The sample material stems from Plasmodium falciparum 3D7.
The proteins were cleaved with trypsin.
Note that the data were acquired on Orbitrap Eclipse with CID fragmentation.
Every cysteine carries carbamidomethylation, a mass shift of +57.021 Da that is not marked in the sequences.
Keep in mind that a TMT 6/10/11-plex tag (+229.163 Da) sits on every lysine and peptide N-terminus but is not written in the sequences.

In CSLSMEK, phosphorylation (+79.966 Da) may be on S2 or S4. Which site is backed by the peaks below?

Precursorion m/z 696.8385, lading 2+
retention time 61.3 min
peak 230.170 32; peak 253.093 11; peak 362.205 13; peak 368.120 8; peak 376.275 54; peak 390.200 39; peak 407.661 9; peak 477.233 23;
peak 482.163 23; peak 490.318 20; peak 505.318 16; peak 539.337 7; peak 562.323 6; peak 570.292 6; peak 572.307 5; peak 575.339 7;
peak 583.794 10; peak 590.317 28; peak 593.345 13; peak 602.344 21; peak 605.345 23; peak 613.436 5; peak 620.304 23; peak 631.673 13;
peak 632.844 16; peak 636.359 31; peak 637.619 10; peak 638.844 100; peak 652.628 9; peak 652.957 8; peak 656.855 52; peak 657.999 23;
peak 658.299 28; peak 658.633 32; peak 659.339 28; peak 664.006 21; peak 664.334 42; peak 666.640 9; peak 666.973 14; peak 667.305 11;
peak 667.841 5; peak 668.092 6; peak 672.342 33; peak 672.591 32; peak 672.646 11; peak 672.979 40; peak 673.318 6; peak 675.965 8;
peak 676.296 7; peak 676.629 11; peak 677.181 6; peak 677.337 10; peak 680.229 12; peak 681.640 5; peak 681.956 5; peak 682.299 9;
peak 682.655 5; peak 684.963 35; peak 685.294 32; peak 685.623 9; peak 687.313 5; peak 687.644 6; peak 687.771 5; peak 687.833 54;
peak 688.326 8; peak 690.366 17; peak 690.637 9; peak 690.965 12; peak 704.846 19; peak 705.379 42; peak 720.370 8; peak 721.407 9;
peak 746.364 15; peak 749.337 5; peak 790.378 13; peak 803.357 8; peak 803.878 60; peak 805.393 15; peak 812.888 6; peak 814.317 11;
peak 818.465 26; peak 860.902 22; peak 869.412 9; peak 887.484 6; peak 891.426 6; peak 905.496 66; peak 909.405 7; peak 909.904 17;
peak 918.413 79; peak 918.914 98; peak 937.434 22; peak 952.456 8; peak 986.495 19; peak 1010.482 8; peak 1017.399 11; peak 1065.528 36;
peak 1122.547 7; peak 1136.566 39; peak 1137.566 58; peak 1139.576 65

The answer is S4, corresponding to CSLS[Phospho]MEK. Looking at b2 at 477.233, b3 at 590.317 and y4 at 803.357, the match is with S4, not with S2.

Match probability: 0.99
Ions assigned:
intact tag 230.170
a1 362.205
internal SLS[Phospho] 368.120
y1 376.275
b1 390.200
b2 477.233
y2 505.318
a3 562.323
b3-H2O 572.307
b3 590.317
y3 636.359
b4-H3PO4 659.339
precursor-H2O++ 687.833
precursor-NH3++ 688.326
y4-H3PO4 705.379
b5-H3PO4 790.378
y4 803.357
y5-H3PO4 818.465
y6-H3PO4 905.496
b6 1017.399